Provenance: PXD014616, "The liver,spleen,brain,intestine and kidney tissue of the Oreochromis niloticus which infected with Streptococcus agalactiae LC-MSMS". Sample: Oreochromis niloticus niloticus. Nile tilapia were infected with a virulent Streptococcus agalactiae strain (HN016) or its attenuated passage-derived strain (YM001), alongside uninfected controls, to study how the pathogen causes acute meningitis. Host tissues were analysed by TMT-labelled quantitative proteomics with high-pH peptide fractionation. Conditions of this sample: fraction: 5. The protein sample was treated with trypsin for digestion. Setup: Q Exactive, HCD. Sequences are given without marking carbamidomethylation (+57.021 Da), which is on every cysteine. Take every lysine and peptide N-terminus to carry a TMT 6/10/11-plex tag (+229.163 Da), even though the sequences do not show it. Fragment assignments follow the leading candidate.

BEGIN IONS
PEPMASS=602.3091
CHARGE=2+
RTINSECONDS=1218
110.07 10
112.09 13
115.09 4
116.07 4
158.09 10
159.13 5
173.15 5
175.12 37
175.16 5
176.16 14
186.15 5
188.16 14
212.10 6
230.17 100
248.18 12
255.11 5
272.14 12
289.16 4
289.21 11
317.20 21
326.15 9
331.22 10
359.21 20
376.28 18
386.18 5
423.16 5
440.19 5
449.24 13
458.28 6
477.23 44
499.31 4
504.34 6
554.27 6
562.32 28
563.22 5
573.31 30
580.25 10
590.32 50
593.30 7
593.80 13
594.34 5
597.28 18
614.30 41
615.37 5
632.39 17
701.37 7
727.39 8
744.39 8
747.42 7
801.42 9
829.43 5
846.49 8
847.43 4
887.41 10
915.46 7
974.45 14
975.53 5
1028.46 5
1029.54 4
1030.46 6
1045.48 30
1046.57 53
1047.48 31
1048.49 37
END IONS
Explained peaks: 175.12 [y(1)+ +R], 289.16 [y(2)+ +N], 614.30 [y(6)+], 727.39 [y(7)+ +L], 887.41 [y(8)+ +C], 317.20 [b(1)+ +S], 477.23 [b(2)+ +C], 590.32 [b(3)+ +L], 744.39 [b(5)+ +PG], 801.42 [b(6)+ +G], 915.46 [b(7)+ +N], 158.09 [y(1)-NH3+], 272.14 [y(2)-NH3+], 386.18 [y(3)-NH3+], 597.28 [y(6)-NH3+], 289.21 [a(1)+], 449.24 [a(2)+], 562.32 [a(3)+], 593.30 [precursor-H2O++], 593.80 [precursor-NH3++], 212.10 [internal PGG], 326.15 [internal PGGN], 440.19 [internal PGGNN], 112.09 [immonium R-NH3], 230.17 [intact tag]
Putative peptide: SCLPGGNNR (99%)
PTMs: only the fixed ones
Explained intensity: 52%
Observed mass: 1202.604 Da
Residues the ladder does not order: P4-G5